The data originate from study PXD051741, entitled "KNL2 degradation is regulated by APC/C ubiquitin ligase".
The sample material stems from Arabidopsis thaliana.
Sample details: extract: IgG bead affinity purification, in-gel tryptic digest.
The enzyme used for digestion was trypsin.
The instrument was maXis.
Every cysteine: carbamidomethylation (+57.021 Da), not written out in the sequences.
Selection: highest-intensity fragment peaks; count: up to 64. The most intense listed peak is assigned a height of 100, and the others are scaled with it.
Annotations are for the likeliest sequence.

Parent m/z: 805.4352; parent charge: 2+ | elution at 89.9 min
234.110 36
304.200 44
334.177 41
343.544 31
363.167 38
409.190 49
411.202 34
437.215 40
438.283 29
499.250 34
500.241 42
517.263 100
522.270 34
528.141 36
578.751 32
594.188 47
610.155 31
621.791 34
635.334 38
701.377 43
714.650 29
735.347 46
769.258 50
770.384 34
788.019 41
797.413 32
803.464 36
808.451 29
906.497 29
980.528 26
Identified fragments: y2 = 234.110, y5 = 517.263, b3 = 409.190, b4 = 522.270, b6 = 770.384, b8 = 980.528, y5-H2O = 499.250, y5-NH3 = 500.241
Peptide candidates:
  NFFLFTPLLPSVTN, probability 90%
Mods: none; Formula: C79H116N16O20; Monoisotopic mass: 1608.8552 Da; Mass error: +0.4 ppm; Bond coverage: 6 of 13; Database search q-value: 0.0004; Observed mass: 1608.856 Da; Order not fixed by the main ion series: N1-F3, F5-T6, P7-L8, P10-V12, T13-N14